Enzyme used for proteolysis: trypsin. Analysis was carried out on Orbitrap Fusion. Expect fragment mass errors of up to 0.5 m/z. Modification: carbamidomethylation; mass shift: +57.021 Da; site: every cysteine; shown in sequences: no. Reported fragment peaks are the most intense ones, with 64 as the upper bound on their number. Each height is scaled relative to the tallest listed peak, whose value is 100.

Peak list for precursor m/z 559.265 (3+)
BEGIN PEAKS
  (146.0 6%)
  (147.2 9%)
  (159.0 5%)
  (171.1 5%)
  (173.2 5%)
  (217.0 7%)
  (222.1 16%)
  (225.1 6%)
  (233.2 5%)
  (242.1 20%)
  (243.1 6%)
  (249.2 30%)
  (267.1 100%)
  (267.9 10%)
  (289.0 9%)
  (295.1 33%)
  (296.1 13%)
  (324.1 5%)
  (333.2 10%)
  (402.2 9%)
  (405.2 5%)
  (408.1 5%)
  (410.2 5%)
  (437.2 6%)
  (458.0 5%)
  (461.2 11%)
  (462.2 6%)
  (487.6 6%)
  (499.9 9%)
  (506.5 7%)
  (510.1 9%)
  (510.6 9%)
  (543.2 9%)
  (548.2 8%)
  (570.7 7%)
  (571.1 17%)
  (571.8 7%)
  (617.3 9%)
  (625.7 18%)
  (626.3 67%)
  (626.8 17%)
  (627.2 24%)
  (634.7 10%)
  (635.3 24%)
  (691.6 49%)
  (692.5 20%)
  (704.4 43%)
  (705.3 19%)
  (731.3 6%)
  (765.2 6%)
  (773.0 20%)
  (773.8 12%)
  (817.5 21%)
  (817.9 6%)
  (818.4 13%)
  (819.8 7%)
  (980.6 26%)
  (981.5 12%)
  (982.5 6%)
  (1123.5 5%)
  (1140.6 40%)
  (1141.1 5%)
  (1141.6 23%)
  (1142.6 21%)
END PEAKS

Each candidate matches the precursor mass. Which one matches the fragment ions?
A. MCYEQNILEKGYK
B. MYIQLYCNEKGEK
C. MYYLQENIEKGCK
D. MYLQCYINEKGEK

Select D (MYLQCYINEKGEK). Matched b and y ion counts: 4 for A, 13 for B, 7 for C and 15 for D.

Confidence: near certain
Marked peaks:
- a(2), 267.1
- y(11)^2, 691.6
- y(6), 704.4
- y(9), 1140.6
- b(2), 295.1
- y(8), 980.6
- y(10)^2, 635.3
- y(7), 817.5
- y(12)^2, 773.0
- y(6) 13C, 705.3
- y(9)^2, 571.1
- y(8) 13C, 981.5
- y(3), 333.2
- y(1), 147.2
- b(3), 408.1